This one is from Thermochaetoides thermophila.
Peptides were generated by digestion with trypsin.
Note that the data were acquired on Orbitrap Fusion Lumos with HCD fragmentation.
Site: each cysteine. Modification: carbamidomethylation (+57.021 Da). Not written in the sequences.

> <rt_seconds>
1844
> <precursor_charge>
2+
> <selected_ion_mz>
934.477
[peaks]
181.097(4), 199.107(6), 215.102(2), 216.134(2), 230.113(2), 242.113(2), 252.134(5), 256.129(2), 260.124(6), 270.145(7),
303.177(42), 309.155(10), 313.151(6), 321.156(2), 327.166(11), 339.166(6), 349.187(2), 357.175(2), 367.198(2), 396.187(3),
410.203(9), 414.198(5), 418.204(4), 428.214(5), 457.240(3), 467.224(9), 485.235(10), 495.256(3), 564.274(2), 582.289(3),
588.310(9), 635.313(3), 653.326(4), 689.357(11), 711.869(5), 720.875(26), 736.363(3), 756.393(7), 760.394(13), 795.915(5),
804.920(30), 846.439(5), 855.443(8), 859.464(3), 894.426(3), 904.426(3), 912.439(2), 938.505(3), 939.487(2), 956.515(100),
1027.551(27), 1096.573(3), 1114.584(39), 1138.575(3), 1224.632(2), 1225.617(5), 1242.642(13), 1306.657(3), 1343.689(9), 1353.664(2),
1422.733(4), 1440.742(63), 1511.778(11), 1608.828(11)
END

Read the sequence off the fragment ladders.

The precursor at m/z 934.477, charge 2+, has a neutral mass of 1866.939 Da.

y series, C-terminal residue first, counted from water plus a proton (19.018):
y2 303.177: +284.159 = a gap consistent with Q + R
y3 418.204: +115.027 = D
y5 588.310: +170.106 = a gap consistent with A + V, or G + L/I
y6 689.357: +101.047 = T
y7 760.394: +71.037 = A
y8 859.464: +99.070 = V
y9 956.515: +97.051 = P
y10 1027.551: +71.036 = A
y11 1114.584: +87.033 = S
y12 1242.642: +128.058 = Q
y13 1343.689: +101.047 = T
y14 1440.742: +97.053 = P
y15 1511.778: +71.036 = A
y16 1608.828: +97.050 = P
Last y ion to whole peptide (MH+): 259.12 = a gap consistent with C(+57.02) + V, or K + M, or M + Q

Beginning at a proton (1.007), read the b ions from the N-terminus:
b(n) 260.124: +259.117 = a gap consistent with C(+57.02) + V, or K + M, or M + Q
b(n) 357.175: +97.051 = P
b(n) 428.214: +71.039 = A
b(n) 912.439: +484.225 = residues left unassigned

Partial sequence: [gap 259.117]PAPTQSAPVAT[gap 170.106]D[gap 284.159].

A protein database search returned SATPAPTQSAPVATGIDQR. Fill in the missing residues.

259.117 = SAT (calculated 259.117)
170.106 = GI (calculated 170.106)
284.159 = QR (calculated 284.160)
Total: 1866.944 Da calculated, 1866.939 Da from the precursor.

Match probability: 99%
Marked peaks:
956.515	y9
1440.742	y14
303.177	y2
1114.584	y11
804.920	y16^2+
1027.551	y10
720.875	y14^2+
760.394	y7
1242.642	y12
327.166	int PTQ
1608.828	y16
1511.778	y15
689.357	y6
485.235	int PTQSA
309.155	int PTQ-H2O
1343.689	y13
588.310	y5
410.203	b5-H2O
855.443	y17^2+
270.145	int ATP
756.393	y15^2+
199.107	int TP
260.124	b3
339.166	b4-H2O
795.915	y16-H2O^2+
846.439	y17-H2O^2+
414.198	int PTQS
428.214	b5
711.869	y14-H2O^2+
252.134	int ATP-H2O
1225.617	y12-NH3
181.097	int TP-H2O
1422.733	y14-H2O
418.204	y3
495.256	int PAPTQ
859.464	y8
938.505	y9-H2O
736.363	b8-H2O
582.289	int PAPTQS
1096.573	y11-H2O
894.426	b10-H2O
242.113	b3-H2O
256.129	int SAP
912.439	b10
939.487	y9-NH3
1224.632	y12-H2O
357.175	b4
230.113	int TQ
367.198	int TPAP